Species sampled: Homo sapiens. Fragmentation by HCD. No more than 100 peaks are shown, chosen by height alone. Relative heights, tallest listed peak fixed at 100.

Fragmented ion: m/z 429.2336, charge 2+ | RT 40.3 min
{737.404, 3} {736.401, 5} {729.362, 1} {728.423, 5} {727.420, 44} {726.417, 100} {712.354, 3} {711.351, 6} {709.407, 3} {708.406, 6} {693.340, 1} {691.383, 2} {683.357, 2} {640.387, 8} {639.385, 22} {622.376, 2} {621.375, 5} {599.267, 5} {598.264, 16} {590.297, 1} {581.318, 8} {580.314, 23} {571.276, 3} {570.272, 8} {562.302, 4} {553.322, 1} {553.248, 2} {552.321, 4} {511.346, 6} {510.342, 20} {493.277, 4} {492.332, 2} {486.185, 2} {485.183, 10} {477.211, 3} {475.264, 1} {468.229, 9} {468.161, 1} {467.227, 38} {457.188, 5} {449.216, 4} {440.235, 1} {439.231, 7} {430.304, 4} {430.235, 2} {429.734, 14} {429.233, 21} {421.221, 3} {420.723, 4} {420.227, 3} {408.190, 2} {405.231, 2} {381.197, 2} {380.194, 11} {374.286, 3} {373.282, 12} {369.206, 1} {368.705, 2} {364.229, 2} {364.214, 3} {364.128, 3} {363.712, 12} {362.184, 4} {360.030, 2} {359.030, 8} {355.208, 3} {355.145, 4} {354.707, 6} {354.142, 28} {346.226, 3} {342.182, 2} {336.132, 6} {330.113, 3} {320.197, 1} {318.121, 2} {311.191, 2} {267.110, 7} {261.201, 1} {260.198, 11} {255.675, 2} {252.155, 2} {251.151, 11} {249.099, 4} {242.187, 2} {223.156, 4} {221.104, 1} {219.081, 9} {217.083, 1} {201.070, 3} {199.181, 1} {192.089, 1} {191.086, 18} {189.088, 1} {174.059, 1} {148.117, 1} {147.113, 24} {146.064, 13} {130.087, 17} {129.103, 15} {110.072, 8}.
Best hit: MSEHLLK
How sure: firm, 99%
Could also be: -
PTMs: none | Elemental formula: C37H64N10O11S | Precursor mass error: +5.8 ppm | Matched intensity: 84% | Cleavages seen: 6 of 6 | From protein: Serine/threonine-protein kinase PLK1 (PLK1, P53350) | Residues whose order the peaks leave open: none
Fragment ions: 147.113 y1, 260.198 y2, 373.282 y3, 510.342 y4, 255.675 y4(2+), 639.385 y5, 320.197 y5(2+), 726.417 y6, 363.712 y6(2+), 219.081 b2, 485.183 b4, 598.264 b5, 711.351 b6, 129.103 y1-18, 130.087 y1-17, 242.187 y2-18, 492.332 y4-18, 621.375 y5-18, 311.191 y5-18(2+), 708.406 y6-18, 354.707 y6-18(2+), 201.070 b2-18, 330.113 b3-18, 693.340 b6-18, 191.086 a2, 457.188 a4, 570.272 a5, 683.357 a6, 420.227 parent-18(2+), 420.723 parent-17(2+), 429.233 parent(2+), 189.088 SE-28 internal, 217.083 SE internal, 223.156 HL-28 internal, 249.099 EH-18 internal, 251.151 HL internal, 267.110 EH internal, 336.132 SEH-18 internal, 354.142 SEH internal, 362.184 EHL-18 internal, 380.194 EHL internal, 467.227 SEHL internal, 493.277 EHLL internal, 110.072 immonium H, 148.117 y1+i, 192.089 a2+i, 252.155 HL internal+i, 261.201 y2+i, 355.145 SEH internal+i, 355.208 y6-18(2+)+i, 364.214 y6(2+)+i, 374.286 y3+i, 381.197 EHL internal+i, 421.221 parent-17(2+)+i, 429.734 parent(2+)+i, 430.235 parent(2+)+2i, 468.229 SEHL internal+i, 486.185 b4+i, 511.346 y4+i, 571.276 a5+i, 599.267 b5+i, 622.376 y5-18+i, 640.387 y5+i, 709.407 y6-18+i, 712.354 b6+i, 727.420 y6+i, 728.423 y6+2i